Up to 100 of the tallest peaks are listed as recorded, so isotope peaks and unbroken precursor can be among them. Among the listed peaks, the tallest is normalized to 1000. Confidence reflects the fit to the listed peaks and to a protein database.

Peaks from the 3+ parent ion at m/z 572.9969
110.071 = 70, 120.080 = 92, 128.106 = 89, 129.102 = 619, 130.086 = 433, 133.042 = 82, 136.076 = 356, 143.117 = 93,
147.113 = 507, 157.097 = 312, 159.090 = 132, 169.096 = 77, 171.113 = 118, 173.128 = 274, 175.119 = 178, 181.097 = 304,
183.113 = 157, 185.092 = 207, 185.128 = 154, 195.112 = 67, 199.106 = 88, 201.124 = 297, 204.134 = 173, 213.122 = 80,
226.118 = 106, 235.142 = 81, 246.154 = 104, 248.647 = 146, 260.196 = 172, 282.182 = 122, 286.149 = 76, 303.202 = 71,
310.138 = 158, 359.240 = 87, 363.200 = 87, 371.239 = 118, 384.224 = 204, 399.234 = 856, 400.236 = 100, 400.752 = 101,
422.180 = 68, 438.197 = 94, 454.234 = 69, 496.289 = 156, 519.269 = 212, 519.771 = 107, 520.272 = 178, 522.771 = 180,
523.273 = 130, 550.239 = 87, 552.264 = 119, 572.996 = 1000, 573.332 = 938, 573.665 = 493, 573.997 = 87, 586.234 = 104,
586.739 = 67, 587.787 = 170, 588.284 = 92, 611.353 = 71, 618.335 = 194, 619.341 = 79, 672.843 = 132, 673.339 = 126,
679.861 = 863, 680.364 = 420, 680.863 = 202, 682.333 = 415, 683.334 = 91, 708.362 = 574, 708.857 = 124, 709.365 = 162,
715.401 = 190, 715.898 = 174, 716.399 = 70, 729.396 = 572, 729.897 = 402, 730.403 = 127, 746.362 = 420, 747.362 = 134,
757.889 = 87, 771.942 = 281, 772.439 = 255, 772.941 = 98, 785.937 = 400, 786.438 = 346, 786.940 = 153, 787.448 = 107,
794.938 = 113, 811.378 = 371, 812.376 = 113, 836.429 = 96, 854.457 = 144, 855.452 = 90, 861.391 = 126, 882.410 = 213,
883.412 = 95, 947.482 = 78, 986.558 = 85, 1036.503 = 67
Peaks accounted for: 147.113 (y1), 260.196 (y2), 400.752 (y7²⁺), 986.558 (y9), 618.335 (b6), 679.861 (b13²⁺), 729.396 (b14²⁺), 785.937 (b15²⁺), 129.102 (y1-H2O), 130.086 (y1-NH3), 572.996 (precursor³⁺), 136.076 (imm(Y)), 573.332 (precursor³⁺+i), 573.665 (precursor³⁺+2i), 573.997 (precursor³⁺+3i), 619.341 (b6+i), 680.364 (b13²⁺+i), 680.863 (b13²⁺+2i), 729.897 (b14²⁺+i), 730.403 (b14²⁺+2i), 786.438 (b15²⁺+i), 786.940 (b15²⁺+2i), 787.448 (b15²⁺+3i)
Interpretation: LRGGAYIGEGRVEVLK - highly likely, 90%
Modified residues: none; Elemental formula: C76H129N23O22; Calculated mass: 1715.9683 Da; Backbone bonds with an ion: 6 of 15
Likely co-fragmented peptide: RELPPDQAEYC(cam)IAR, 3+, precursor 573.28. Ions: 175.119 (y1), 246.154 (y2), 286.149 (b2), 359.240 (y3), 399.234 (b3), 496.289 (b4), 519.269 (y4), 682.333 (y5), 708.362 (b6), 811.378 (y6), 836.429 (b7), 882.410 (y7), 1036.503 (b9)

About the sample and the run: Sample source (organism): Homo sapiens. The study asks which proteins glioblastoma cells secrete under hypoxia in a PERK-dependent way. Conditioned serum-free media from LN308 cells were collected after 72 h under hypoxia or normoxia, with or without the PERK inhibitor GSK2606414, and analysed by label-free shotgun proteomics. The proteins underwent trypsin digestion. Note that the data were acquired on Q Exactive with HCD fragmentation.